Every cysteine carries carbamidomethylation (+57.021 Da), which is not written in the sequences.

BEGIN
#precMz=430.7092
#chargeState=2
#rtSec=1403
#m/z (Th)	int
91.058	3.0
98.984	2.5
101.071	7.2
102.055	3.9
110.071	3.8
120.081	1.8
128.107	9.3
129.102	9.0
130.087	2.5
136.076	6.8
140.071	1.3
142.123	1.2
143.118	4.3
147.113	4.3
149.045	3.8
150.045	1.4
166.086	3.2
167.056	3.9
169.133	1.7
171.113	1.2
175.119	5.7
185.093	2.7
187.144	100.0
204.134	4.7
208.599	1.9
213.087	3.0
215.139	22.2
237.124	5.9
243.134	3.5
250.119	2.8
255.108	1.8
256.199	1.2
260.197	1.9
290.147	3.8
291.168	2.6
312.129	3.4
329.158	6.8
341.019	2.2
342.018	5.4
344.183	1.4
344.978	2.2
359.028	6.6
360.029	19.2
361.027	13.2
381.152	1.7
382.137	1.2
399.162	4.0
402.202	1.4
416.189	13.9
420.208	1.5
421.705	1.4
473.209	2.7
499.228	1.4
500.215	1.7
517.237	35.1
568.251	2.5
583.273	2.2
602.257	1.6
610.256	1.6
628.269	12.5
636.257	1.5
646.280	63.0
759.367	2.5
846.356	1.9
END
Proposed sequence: TLETSGN(-nh3)R
Assignment confidence: 0.75
Next best: something unlisted - 0.25
Marked peaks:
y1 +R 175.119
y3 +GN(-nh3) 329.158
y4 +S 416.189
y4^2 208.599
y5 +T 517.237
y6 +E 646.280
y7 +L 759.367
b2 +TL 215.139
b3 +E 344.183
y2-17 255.108
y3-17 312.129
y4-17 399.162
y5-18 499.228
y5-17 500.215
y5-18^2 250.119
y6-18 628.269
a2 187.144
parent-18^2 421.705
internal LE 243.134
E immonium 102.055

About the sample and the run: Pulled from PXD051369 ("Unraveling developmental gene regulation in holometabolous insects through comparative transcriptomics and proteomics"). Organism: Bombyx mori. Digested with trypsin. Precursors were fragmented using HCD; instrument: Orbitrap Exploris 480.